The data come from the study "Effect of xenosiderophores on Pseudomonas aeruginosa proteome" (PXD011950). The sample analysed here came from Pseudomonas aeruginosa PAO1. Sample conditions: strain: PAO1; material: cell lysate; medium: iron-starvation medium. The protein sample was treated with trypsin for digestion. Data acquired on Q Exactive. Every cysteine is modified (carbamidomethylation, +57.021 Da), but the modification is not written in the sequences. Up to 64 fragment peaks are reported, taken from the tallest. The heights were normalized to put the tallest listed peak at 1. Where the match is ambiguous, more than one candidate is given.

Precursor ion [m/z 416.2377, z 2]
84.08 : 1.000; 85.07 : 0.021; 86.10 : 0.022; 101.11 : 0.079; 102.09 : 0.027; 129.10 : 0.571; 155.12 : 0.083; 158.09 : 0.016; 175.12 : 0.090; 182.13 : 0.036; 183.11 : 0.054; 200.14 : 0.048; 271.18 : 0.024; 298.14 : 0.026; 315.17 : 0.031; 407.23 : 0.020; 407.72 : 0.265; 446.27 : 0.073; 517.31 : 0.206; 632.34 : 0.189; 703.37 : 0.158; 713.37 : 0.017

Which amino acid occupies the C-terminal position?
Arginine (R)

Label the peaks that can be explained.
84.08 (Imm-K-NH3), 407.72 (precursor-NH3 2+), 517.31 (y(5)), 632.34 (y(6)), 703.37 (y(7)), 175.12 (y(1)), 101.11 (a(1)), 446.27 (y(4)), 183.11 (b(2)-NH3), 200.14 (b(2)), 182.13 (b(2)-H2O), 315.17 (b(3)), 298.14 (b(3)-NH3), 271.18 (y(2)-NH3), 86.10 (Imm-L/I), 407.23 (precursor-H2O 2+), 158.09 (y(1)-NH3)

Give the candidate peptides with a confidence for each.
KADAGTIR (0.99)

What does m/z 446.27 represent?
The ion y(4) accounts for m/z 446.27: the last 4 residues (GTIR), charge 1+.

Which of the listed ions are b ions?
b2 and b3.